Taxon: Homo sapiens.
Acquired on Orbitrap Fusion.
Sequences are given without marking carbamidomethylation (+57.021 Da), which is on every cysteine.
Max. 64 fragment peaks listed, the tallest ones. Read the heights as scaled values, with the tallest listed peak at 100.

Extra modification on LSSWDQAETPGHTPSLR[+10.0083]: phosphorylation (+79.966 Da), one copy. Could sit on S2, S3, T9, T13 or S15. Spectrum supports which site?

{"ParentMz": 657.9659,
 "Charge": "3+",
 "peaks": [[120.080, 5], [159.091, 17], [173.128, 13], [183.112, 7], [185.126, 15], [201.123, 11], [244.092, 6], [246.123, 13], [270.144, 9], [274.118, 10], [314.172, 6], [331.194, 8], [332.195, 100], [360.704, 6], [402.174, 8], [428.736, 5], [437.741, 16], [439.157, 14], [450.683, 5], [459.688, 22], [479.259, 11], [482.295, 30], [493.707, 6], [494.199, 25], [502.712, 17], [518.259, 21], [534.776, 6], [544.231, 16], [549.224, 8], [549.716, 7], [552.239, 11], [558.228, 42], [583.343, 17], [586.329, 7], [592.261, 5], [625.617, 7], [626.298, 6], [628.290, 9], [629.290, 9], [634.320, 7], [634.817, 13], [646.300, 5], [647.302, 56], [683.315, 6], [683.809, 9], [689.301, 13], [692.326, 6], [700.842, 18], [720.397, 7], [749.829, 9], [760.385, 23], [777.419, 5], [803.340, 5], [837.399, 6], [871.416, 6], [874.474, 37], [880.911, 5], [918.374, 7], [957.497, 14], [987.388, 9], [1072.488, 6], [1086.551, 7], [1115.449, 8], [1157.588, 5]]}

site: T9 | peptide: LSSWDQAET[+79.9663]PGHTPSLR[+10.0083]. Ion(s) y(8)++ at 437.741, y(5) at 583.343 and y(8) at 874.474: match for T9, no match for T13. Localization to T9 is in line with y(11)++ at 628.290 and y(13)++ at 749.829; localization to S3 is not. For y(4) at 482.295, y(5) at 583.343 and y(8) at 874.474, T9 gives a match and placement on S15 gives none.

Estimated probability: 99%
Peaks accounted for:
mz,ion
185.126,y(1)
482.295,y(4)
583.343,y(5)
720.397,y(6)
360.704,y(6)++
777.419,y(7)
874.474,y(8)
437.741,y(8)++
628.290,y(11)++
749.829,y(13)++
201.123,b(2)
428.736,y(8)-H2O++
479.259,y(9)-H3PO4++
1086.551,y(10)-H3PO4
1157.588,y(11)-H3PO4
683.315,y(12)-H2O++
683.809,y(12)-NH3++
700.842,y(13)-H3PO4++
837.399,y(15)-H3PO4++
880.911,y(16)-H3PO4++
183.112,b(2)-H2O
270.144,b(3)-H2O
173.128,a(2)
159.091,W immonium